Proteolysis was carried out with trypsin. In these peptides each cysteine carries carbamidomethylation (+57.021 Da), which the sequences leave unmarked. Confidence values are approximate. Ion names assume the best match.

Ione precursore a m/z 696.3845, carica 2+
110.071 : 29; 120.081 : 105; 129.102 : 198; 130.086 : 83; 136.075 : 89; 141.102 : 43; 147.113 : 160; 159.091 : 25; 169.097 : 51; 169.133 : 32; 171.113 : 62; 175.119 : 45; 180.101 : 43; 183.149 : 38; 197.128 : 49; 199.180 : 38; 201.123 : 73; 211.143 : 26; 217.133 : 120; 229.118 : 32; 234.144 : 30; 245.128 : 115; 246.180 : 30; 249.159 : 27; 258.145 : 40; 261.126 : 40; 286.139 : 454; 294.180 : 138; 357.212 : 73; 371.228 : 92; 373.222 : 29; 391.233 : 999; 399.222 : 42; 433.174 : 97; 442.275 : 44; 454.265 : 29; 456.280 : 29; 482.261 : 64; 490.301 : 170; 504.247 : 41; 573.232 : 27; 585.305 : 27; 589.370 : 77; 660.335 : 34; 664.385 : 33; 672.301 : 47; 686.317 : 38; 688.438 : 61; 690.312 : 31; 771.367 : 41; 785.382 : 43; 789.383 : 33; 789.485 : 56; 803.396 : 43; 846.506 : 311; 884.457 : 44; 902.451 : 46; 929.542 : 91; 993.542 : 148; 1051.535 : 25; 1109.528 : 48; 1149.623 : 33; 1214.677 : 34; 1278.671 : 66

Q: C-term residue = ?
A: Residue: lysine (K).

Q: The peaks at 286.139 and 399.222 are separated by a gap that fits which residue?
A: gap=113.083; residue=leucine or isoleucine (L/I); residue mass=113.084

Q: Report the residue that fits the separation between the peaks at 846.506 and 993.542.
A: The gap is 147.036, which matches methionine (M) with oxidation, residue mass 147.035.

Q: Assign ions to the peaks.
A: 147.113 is y(1), 294.180 is y(2), 391.233 is y(3), 490.301 is y(4), 589.370 is y(5), 688.438 is y(6), 789.485 is y(7), 846.506 is y(8), 993.542 is y(9), 1278.671 is y(12), 171.113 is b(2), 286.139 is b(3), 399.222 is b(4), 803.396 is b(8), 129.102 is y(1)-H2O, 130.086 is y(1)-NH3, 373.222 is y(3)-H2O, 929.542 is y(9)-CH4SO, 1214.677 is y(12)-CH4SO, 482.261 is b(5)-CH4SO, 686.317 is b(7)-H2O, 785.382 is b(8)-H2O, 884.457 is b(9)-H2O, 258.145 is a(3), 371.228 is a(4), 664.385 is p-CH4SO²⁺, 169.133 is int VP-CO, 197.128 is int VP, 201.123 is int TV, 217.133 is int PF-CO, 229.118 is int DL, 245.128 is int PF, 261.126 is int LM(ox), 357.212 is int GTVV, 433.174 is int GDLM(ox), 120.081 is imm F

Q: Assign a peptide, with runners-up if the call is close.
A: IGDLM(ox)GTVVVPFK, 0.99

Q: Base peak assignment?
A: Peak at m/z 391.233, assigned y(3): the last 3 residues (PFK), charge 1+.

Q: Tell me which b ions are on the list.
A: b2, b3, b4 and b8.

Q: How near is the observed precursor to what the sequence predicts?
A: Since the calculated m/z is 696.3838, the error works out to +1.0 ppm.

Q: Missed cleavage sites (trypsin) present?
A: No missed cleavages.